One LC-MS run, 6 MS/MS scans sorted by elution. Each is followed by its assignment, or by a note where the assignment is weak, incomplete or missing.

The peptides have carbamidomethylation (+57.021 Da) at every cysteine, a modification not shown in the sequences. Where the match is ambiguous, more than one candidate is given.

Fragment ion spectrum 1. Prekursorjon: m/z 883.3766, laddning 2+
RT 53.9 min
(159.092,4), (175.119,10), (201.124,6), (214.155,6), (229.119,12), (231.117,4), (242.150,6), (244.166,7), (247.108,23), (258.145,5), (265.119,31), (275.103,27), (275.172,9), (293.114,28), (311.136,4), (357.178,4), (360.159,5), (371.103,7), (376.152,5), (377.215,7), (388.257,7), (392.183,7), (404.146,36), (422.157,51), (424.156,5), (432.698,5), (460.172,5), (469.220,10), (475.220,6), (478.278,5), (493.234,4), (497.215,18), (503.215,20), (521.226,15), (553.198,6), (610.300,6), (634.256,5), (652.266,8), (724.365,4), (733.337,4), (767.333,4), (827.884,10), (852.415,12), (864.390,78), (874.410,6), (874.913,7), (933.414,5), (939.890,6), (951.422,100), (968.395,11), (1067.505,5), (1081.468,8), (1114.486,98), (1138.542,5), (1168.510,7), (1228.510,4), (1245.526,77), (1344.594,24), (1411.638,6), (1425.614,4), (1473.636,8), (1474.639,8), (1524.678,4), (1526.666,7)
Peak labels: y8 at 951.42, y9 at 1114.49, y7 at 864.39, y10 at 1245.53, b3 at 422.16, b3-H2O at 404.15, a2 at 265.12, b2 at 293.11, b2-H2O at 275.10, y11 at 1344.59, b4-H2O at 503.22, b4 at 521.23, internal EV at 229.12, y1 at 175.12, y12 13C at 1474.64, y12 at 1473.64, b5 at 652.27, internal YEV at 392.18, y3 at 377.22, internal EV-CO at 201.12, y8-H2O at 933.41, b5-H2O at 634.26, y7++ at 432.70, internal EVM at 360.16, internal VM at 231.12, a4 at 493.23, y6 at 767.33, y10-NH3 at 1228.51
Best candidate: EYEVMYSPTCETTR
P(correct): 99%
Modifications: only the fixed ones | Elemental formula: C74H112N18O28S2 | Matched intensity: 73%

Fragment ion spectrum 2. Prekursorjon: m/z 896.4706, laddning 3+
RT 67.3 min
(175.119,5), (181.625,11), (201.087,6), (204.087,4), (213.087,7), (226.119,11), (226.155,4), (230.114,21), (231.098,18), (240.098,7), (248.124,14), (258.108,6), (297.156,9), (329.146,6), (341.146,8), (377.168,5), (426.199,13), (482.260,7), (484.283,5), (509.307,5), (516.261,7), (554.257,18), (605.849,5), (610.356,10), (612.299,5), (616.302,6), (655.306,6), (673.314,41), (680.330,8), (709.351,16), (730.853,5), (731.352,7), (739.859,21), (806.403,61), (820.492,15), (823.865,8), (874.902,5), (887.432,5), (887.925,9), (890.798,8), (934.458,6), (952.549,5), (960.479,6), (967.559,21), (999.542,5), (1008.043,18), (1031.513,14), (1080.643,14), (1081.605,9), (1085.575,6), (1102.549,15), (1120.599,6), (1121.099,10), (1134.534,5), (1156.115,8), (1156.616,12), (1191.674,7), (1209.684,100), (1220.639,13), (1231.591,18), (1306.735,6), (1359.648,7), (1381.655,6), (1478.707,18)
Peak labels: b11 at 1209.68, y7 at 673.31, y2-H2O at 230.11, b9 at 967.56, y15++ at 739.86, internal PGAAEQ at 554.26, b19++ at 1008.04, y2-NH3 at 231.10, y15 at 1478.71, b8 at 820.49, y2 at 248.12, b10 at 1080.64, b24++ at 1220.64, internal PGAAE at 426.20, b23++ 13C at 1156.62, internal GAP at 226.12, b22++ 13C at 1121.10, b6 at 610.36, internal APGA at 297.16, parent-NH3+++ at 890.80, b23++ at 1156.12, internal EQ-H2O at 240.10, b11-H2O at 1191.67, internal PPSVT at 482.26, y15-NH3++ at 731.35, internal AEQ at 329.15, y14 at 1381.66, b12 at 1306.74, y7-H2O at 655.31, b22++ at 1120.60, internal AE at 201.09, internal EQ at 258.11, y18++ at 934.46, b5 at 509.31, internal PKEEGA at 612.30, y15-H2O++ at 730.85, b9++ at 484.28, y3 at 377.17, b2 at 226.16
Best candidate: KPPSVTPIFLEPPPKEEGAPGAAEQT
P(correct): 90%
Modifications: none | Elemental formula: C122H191N29O39 | Matched intensity: 67% | Protein match: Protein O-linked-mannose beta-1,2-N-acetylglucosaminyltransferase (Pomgnt1, G3GYN7)

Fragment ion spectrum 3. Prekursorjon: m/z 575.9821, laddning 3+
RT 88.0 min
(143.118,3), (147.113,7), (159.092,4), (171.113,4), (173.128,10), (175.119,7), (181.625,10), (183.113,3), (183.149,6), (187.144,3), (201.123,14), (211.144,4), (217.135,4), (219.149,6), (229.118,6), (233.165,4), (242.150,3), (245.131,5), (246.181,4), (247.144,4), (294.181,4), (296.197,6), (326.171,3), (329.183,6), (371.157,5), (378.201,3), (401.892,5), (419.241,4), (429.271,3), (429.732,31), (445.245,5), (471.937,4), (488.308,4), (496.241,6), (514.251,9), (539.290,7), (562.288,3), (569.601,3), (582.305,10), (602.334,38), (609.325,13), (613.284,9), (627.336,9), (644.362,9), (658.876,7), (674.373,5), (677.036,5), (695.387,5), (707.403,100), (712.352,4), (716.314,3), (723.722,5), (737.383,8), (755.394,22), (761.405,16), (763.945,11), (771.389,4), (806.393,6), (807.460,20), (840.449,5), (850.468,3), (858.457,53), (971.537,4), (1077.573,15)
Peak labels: y8 at 858.46, y8++ at 429.73, b7 at 755.39, y7 at 761.41, b6-H2O at 609.33, b5 at 514.25, b6 at 627.34, internal PSADLE at 613.28, b7-H2O at 737.38, y1 at 147.11, internal SIQ at 329.18, b5-H2O at 496.24, internal PSAD at 371.16, y6 at 674.37, y8-H2O at 840.45, y2 at 246.18, a2 at 171.11, y9 at 971.54, y4 at 488.31, internal PDL at 326.17, b8-H2O at 850.47
Best candidate: TPDLSIQLPSADLEVK
P(correct): 99%
Modifications: none | Elemental formula: C76H128N18O27 | Matched intensity: 37%
Probable co-eluting peptide: IGTPTHDFILKPGDLLYFPR (4+, m/z 575.82): y1 at 175.12, y3 at 419.24, y4 at 582.31, y5 at 695.39, y9 at 1077.57

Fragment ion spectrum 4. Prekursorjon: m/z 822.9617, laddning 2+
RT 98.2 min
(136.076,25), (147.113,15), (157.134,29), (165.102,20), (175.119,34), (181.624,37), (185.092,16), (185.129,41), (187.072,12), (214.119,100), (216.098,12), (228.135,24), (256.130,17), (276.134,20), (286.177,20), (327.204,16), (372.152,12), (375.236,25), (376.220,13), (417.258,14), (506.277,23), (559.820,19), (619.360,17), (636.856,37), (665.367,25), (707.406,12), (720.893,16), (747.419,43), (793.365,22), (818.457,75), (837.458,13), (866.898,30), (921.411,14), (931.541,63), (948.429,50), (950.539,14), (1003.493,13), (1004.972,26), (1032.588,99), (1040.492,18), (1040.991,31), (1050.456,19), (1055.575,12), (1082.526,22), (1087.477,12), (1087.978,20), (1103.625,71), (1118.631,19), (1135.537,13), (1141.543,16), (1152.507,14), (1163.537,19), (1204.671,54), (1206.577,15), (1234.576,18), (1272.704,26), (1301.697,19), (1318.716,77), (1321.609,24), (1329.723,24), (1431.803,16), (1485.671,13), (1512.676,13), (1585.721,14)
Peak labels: b2 at 214.12, y9 at 1032.59, y12 at 1318.72, y7 at 818.46, y10 at 1103.63, y8 at 931.54, y11 at 1204.67, y6 at 747.42, internal LA at 185.13, y1 at 175.12, internal LA-CO at 157.13, y3 at 375.24, internal NI at 228.14, y4 at 506.28, internal ATL at 286.18, y12-NH3 at 1301.70, y5 at 619.36, b3 at 327.20, y13 at 1431.80, internal NT at 216.10
Best candidate: VNINTATLAQLMSIR
P(correct): 99%
Modifications: none | Elemental formula: C70H125N21O22S | Matched intensity: 50%

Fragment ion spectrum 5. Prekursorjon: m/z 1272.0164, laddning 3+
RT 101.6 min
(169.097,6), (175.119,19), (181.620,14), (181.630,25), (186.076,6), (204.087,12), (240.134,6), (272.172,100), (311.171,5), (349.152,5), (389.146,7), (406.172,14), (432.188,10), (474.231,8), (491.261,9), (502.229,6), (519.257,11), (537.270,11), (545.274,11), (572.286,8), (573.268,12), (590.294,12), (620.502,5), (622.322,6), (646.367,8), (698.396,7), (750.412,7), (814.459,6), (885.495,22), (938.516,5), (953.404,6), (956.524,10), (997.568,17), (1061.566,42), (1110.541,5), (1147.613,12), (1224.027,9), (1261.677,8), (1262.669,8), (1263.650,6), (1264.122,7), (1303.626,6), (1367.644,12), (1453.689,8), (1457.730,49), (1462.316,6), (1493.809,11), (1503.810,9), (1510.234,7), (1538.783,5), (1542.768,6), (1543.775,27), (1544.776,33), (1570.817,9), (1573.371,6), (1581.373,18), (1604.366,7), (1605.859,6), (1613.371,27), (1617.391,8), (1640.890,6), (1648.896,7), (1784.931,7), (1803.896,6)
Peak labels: y10 at 1061.57, y10-CH4SO at 997.57, b4 at 406.17, b6-NH3 at 573.27, b6 at 590.29, y5 at 537.27, b5 at 519.26, a5 at 491.26, y14 at 1503.81, b6-H2O at 572.29, internal PLQVHA at 646.37, y12 at 1261.68, b4-NH3 at 389.15, y31-NH3++ at 1604.37, internal APA at 240.13, b5-NH3 at 502.23, b3 at 349.15, internal APAA at 311.17
Best candidate: NSFGLAPAAPLQVHAPLSPNQTVELSLPLNTVGSVM[Oxidation]K
P(correct): 60%

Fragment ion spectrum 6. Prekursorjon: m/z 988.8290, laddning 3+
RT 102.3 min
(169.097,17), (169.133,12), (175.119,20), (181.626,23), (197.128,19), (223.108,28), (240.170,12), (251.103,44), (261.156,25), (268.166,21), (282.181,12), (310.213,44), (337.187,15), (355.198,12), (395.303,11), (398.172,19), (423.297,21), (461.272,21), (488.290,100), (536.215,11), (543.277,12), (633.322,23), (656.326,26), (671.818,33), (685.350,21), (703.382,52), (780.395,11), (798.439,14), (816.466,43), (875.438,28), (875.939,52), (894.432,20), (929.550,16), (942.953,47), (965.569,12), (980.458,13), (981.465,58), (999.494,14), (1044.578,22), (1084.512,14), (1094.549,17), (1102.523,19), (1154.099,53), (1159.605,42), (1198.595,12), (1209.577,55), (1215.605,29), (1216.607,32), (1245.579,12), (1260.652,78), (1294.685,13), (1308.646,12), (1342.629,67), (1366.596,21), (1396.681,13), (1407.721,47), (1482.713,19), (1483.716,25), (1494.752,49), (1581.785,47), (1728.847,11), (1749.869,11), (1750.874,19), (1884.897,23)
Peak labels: y9 at 981.47, y11 at 1209.58, y17++ 13C at 875.94, b12 13C at 1216.61, b12 at 1215.61, y17++ at 875.44, y14 13C at 1483.72, y2 at 261.16, y6 at 633.32, b7 at 685.35, b3-H2O at 268.17, y4 at 461.27, y8 at 894.43, b11 at 1102.52, y17 13C at 1750.87, y14 at 1482.71, y10 at 1094.55, b11-H2O at 1084.51, b8 at 798.44, y12 at 1308.65, internal SGLP at 355.20, y7 at 780.40, y17 at 1749.87
Best candidate: LATAAEQICSGLPGLSSVDISNFGDSINK
P(correct): 99%
Modifications: only the fixed ones | Elemental formula: C126H206N34O46S | Matched intensity: 32%

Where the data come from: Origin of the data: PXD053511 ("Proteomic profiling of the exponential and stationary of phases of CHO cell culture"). The origin of the sample is Cricetulus griseus. Conditions of this sample: strain: CHO-K1GS (non-antibody producing); material: cell pellet; medium: CD FortiCHO with 4 mM L-glutamine; treatment: cycloheximide before harvest; dose: 100 µg/ml for 5 min; time: 96 h (exponential phase). Digestion enzyme: trypsin. Acquisition details: instrument Orbitrap Eclipse, fragmentation HCD.